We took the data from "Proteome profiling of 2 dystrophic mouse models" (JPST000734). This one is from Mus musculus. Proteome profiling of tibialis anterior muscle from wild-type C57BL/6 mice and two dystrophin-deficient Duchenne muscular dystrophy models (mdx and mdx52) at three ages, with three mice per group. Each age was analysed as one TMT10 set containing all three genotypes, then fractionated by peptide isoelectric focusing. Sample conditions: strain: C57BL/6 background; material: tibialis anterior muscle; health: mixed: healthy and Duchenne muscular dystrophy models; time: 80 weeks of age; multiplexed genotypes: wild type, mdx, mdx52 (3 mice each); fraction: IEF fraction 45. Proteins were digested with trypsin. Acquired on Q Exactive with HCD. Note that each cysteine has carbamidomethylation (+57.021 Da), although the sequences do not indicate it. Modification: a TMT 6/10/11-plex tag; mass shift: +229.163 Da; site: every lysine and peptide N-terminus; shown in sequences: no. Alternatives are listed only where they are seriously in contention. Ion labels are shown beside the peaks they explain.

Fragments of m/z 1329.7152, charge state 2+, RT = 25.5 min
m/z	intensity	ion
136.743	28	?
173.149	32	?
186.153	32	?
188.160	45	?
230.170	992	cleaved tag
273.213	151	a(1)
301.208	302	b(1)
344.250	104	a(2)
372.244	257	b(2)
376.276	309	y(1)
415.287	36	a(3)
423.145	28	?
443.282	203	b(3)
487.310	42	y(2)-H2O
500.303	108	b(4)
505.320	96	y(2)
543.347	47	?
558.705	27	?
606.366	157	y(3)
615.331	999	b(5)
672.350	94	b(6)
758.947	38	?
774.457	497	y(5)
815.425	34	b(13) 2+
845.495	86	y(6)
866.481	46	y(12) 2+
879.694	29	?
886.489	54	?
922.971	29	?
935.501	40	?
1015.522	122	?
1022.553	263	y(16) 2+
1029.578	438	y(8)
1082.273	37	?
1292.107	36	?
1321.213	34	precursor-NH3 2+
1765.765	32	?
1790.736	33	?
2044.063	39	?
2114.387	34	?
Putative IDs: {"AAAGDGPSASEKEPSAPATEK": "firm"}
Molecular formula: C105[13C]12H191N26[15N]3O40; Monoisotopic mass: 2657.4117 Da; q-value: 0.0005; From protein: Myosin light chain kinase 2, skeletal/cardiac muscle (Mylk2, Q8VCR8); Residues: 23-43; Protein's organism: Mus musculus; Measured neutral mass: 2657.416 Da